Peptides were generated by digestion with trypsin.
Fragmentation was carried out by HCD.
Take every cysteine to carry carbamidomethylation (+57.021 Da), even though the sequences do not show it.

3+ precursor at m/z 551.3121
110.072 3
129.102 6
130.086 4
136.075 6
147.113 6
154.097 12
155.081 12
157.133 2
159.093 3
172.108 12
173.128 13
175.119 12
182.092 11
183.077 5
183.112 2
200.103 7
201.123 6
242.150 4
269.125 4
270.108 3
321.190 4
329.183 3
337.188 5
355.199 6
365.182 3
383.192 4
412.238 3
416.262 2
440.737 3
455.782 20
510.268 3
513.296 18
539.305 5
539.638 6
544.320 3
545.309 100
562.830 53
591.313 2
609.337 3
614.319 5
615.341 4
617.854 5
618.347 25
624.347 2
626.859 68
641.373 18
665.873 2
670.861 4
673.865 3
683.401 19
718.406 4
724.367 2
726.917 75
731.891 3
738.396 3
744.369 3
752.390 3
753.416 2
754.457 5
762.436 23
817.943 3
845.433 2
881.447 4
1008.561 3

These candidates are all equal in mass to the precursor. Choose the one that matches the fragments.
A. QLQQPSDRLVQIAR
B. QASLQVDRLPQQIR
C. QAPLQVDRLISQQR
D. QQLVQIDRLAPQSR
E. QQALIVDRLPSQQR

The answer is B, QASLQVDRLPQQIR. Matching the b and y ions to the spectrum gives 3 for A, 14 for B, 5 for C, 2 for D and 2 for E.

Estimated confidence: 0.99
Explained peaks:
175.119 → y1 +R
416.262 → y3 +QI
544.320 → y4 +Q
641.373 → y5 +P
321.190 → y5(2+)
754.457 → y6 +L
455.782 → y7(2+) +R
513.296 → y8(2+) +D
562.830 → y9(2+) +V
626.859 → y10(2+) +Q
683.401 → y11(2+) +L
726.917 → y12(2+) +S
762.436 → y13(2+) +A
200.103 → b2 +QA
624.347 → y5-NH3
1008.561 → y8-NH3
617.854 → y10-H2O(2+)
618.347 → y10-NH3(2+)
718.406 → y12-NH3(2+)
182.092 → b2-H2O
183.077 → b2-NH3
269.125 → b3-H2O
270.108 → b3-NH3
383.192 → b4-NH3
510.268 → b5-H2O
609.337 → b6-H2O
724.367 → b7-H2O
881.447 → b8-NH3
440.737 → b8-H2O(2+)
673.865 → b12-H2O(2+)
172.108 → a2
545.309 → precursor-H2O(3+)
173.128 → int SL-CO
183.112 → int SL-H2O
201.123 → int SL
242.150 → int LQ
329.183 → int SLQ